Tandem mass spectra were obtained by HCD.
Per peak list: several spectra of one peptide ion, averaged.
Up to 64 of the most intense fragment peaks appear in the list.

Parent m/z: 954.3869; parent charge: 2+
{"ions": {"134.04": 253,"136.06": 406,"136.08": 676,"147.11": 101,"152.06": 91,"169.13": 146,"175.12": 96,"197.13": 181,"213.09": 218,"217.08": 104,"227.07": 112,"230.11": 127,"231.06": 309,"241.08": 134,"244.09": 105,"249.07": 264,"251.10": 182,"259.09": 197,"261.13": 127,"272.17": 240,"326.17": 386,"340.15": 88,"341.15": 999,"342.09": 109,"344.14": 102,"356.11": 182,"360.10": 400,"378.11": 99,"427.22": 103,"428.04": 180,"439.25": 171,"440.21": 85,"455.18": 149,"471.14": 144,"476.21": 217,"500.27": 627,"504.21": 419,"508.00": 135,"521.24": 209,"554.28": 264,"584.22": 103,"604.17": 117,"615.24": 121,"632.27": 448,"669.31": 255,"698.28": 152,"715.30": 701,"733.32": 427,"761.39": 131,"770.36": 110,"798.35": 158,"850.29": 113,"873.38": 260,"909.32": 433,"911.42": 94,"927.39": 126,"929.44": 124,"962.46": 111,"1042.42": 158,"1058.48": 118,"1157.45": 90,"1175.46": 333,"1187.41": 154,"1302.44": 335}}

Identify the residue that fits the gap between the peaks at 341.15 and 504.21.
The gap comes to 163.06. The residue that fits is tyrosine (Y), residue mass 163.06.

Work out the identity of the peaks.
134.04 [y1], 249.07 [y2], 378.11 [y3], 850.29 [y7], 1175.46 [y10], 213.09 [b2], 341.15 [b3], 504.21 [b4], 632.27 [b5], 733.32 [b6], 929.44 [b8], 1058.48 [b9], 231.06 [y2-H2O], 360.10 [y3-H2O], 604.17 [y5-H2O], 1157.45 [y10-H2O], 615.24 [b5-NH3], 715.30 [b6-H2O], 911.42 [b8-H2O], 476.21 [a4], 169.13 [internal PV-CO], 197.13 [internal PV], 230.11 [internal QT], 241.08 [internal EE-H2O], 244.09 [internal DQ], 259.09 [internal EE], 326.17 [internal PVE], 344.14 [internal LDD], 427.22 [internal TPVE], 439.25 [internal PVEL], 521.24 [internal QYQT], 554.28 [internal PVELD], 669.31 [internal PVELDD], 136.08 [Y immonium]

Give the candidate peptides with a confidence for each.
{"PDQYQTPVELDDEEDD": 0.99}

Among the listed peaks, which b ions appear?
b2, b3, b4, b5, b6, b8 and b9.

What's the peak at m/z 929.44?
Peak m/z 929.44 -> b8: the first 8 residues (PDQYQTPV), charge 1+.

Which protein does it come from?
Universal stress protein E (uspE, P0AAC0), residues 301 to 316.

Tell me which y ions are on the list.
y1, y2, y3, y7 and y10.